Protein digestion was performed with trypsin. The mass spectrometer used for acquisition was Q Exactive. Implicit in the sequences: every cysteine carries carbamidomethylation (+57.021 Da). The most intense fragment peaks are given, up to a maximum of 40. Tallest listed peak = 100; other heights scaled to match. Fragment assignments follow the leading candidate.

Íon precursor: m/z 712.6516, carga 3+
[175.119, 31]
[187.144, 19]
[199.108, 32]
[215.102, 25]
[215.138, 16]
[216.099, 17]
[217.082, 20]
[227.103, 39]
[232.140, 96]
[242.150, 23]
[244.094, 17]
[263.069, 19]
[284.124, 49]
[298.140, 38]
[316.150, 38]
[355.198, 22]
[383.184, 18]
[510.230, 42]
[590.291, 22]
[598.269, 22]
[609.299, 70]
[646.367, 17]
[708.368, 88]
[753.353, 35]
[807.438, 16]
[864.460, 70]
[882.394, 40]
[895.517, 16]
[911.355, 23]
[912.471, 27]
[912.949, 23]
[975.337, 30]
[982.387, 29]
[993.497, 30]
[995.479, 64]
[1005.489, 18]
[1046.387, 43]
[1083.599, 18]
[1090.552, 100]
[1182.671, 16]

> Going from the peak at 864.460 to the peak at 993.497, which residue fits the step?
Gap of 129.037 observed, consistent with residue mass 129.043 for glutamate (E).

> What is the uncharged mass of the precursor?
The neutral mass is 2134.933 Da, from (m/z − 1.00728) × 3.

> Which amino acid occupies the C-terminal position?
Arginine, i.e. R.

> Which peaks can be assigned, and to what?
175.119 y1; 199.108 internal PE-28; 227.103 internal PE; 232.140 y2; 263.069 internal DM[+15.9949]; 284.124 internal DAP; 298.140 internal APE; 510.230 y4; 598.269 b5; 609.299 y5; 708.368 y6; 807.438 y7; 864.460 y8; 911.355 b8-64; 982.387 b9-64; 993.497 y9; 1046.387 b9; 1090.552 y10

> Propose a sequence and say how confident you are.
AHEM[+15.9949]IDM[+15.9949]DAPEGVVVYDGR (confidence 0.99)

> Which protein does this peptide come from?
Uncharacterized protein (DPMN_091589, A0A9D4R041), residues 714 to 732.

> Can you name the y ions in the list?
y1, y2, y4, y5, y6, y7, y8, y9 and y10.

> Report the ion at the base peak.
That's y10 at m/z 1090.552, in other words the last 10 residues (PEGVVVYDGR), charge 1+.